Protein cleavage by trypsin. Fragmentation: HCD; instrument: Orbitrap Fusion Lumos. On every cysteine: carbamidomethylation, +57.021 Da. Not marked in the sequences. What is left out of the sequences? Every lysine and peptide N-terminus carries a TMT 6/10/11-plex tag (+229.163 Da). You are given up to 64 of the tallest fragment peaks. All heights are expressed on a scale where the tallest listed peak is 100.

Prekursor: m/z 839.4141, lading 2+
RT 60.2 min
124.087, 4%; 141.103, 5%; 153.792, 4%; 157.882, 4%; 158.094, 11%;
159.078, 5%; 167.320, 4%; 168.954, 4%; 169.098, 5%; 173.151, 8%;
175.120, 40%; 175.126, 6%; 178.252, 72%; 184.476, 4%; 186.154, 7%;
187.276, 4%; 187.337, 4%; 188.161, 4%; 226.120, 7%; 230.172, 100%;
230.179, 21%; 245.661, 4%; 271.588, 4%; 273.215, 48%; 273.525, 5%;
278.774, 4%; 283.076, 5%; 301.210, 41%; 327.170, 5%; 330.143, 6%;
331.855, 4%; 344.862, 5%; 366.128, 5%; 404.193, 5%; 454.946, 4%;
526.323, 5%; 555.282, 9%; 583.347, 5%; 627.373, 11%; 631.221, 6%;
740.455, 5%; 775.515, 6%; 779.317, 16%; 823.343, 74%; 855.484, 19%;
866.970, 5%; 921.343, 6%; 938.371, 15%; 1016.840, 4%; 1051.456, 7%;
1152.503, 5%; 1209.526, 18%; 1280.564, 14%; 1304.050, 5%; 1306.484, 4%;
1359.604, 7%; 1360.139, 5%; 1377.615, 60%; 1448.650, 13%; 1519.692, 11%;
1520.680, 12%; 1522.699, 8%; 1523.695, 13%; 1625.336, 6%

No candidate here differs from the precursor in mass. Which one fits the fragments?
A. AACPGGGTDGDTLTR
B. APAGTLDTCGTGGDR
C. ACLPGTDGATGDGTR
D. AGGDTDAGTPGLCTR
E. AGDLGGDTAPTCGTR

Choice B (APAGTLDTCGTGGDR).

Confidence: very strong, 99%
Matched peaks: 175.120 is y1, 404.193 is y4, 823.343 is y8, 938.371 is y9, 1051.456 is y10, 1152.503 is y11, 1209.526 is y12, 1280.564 is y13, 1377.615 is y14, 301.210 is b1, 526.323 is b4, 627.373 is b5, 740.455 is b6, 855.484 is b7, 158.094 is y1-17, 330.143 is y3-17, 921.343 is y9-17, 1359.604 is y14-18, 273.215 is a1, 141.103 is int PA-28, 159.078 is int GT, 169.098 is int PA, 226.120 is int PAG, 327.170 is int PAGT, 555.282 is int PAGTLD, 230.172 is cleaved tag